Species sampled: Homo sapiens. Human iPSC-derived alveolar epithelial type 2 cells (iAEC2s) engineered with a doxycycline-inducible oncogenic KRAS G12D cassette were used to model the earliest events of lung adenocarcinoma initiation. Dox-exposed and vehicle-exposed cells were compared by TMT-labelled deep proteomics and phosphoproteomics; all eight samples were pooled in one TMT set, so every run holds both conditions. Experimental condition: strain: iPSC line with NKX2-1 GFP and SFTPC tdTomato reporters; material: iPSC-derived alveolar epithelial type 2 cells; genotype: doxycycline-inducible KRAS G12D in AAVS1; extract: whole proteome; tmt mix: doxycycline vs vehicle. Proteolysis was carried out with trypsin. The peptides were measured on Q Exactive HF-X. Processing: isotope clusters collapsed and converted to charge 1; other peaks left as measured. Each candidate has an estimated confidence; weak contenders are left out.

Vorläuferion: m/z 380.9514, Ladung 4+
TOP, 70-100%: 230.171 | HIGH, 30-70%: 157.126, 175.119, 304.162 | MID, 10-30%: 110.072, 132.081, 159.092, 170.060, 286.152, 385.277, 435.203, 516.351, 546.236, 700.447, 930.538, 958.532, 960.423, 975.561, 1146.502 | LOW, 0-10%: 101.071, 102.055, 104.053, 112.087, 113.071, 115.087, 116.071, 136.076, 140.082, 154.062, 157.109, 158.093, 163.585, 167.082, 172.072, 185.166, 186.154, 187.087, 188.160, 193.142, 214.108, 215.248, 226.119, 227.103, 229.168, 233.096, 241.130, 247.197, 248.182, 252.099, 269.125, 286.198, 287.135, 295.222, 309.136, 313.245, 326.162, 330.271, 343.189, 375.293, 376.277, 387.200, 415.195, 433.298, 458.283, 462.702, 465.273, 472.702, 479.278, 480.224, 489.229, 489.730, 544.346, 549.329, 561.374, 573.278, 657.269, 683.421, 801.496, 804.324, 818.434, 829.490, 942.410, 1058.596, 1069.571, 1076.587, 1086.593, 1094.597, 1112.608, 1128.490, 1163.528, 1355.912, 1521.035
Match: K(+229.16)WREEQMER
Est. probability: 0.50
Next best: (+229.16)-KWREEQMER, 0.45
Organism: Homo sapiens | Observed mass: 1519.776 Da
Ions assigned for the first candidate: 101.07: Imm-Q | 102.06: Imm-E | 104.05: Imm-M | 112.09: Imm-R-NH3 | 157.11: y1-H2O+ | 158.09: y1-NH3+ | 159.09: Imm-W | 175.12: y1+ | 230.17: tag ion | 286.15: y2-H2O+ | 287.14: y2-NH3+ | 304.16: y2+ | 330.27: a1+ | 415.20: internal REE | 435.20: y3+ | 480.22: y7-H2O++ | 489.23: y7++ | 489.73: y7++ iso1 | 516.35: a2+ | 544.35: b2+ | 546.24: y4-NH3+ | 683.42: b3-NH3+ | 700.45: b3+ | 801.50: a4+ | 804.32: y6-NH3+ | 829.49: b4+ | 930.54: a5+ | 958.53: b5+ | 960.42: y7-NH3+ | 1058.60: a6+ | 1069.57: b6-NH3+ | 1086.59: b6+ | 1146.50: y8-NH3+ | 1163.53: y8+